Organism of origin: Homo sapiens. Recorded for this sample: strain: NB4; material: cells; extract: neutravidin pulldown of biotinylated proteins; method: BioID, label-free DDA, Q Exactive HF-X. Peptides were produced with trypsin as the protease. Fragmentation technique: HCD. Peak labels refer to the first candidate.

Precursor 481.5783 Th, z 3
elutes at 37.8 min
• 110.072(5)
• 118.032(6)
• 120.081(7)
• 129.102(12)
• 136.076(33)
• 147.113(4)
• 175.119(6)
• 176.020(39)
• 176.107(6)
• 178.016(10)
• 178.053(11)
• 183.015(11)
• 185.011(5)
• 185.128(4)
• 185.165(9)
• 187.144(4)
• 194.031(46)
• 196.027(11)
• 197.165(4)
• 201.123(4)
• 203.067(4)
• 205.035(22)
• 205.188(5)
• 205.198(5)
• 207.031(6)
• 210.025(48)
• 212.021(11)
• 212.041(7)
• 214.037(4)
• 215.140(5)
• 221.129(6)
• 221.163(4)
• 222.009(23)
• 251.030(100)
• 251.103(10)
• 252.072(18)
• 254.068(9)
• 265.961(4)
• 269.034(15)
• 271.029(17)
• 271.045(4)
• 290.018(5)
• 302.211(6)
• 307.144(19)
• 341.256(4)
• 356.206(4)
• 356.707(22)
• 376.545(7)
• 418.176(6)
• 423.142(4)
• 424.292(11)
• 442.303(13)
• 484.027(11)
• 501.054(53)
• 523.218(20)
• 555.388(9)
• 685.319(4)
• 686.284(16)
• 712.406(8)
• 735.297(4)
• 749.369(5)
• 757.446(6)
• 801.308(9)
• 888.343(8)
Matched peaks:
* 129.10 = y1-H2O
* 136.08 = imm(Y)
* 147.11 = y1
* 307.14 = y2
* 341.26 = b3
* 418.18 = y3-H2O
* 424.29 = b4-H2O
* 442.30 = b4
* 523.22 = y4
* 555.39 = b5
* 686.28 = y5
* 757.45 = b7
* 801.31 = y6
* 888.34 = y7
ID: KVITISDYSEC[Carbamidomethyl]K
Assignment confidence: confident
Theoretical neutral mass: 1441.7123 Da | Precursor error: +0.5 ppm | Share of listed intensity explained: 21% | Cleavages seen: 8 of 11 | Organism: Homo sapiens | Neutral mass: 1441.713 Da | Order not shown by the fragments: K1-I3, S9-E10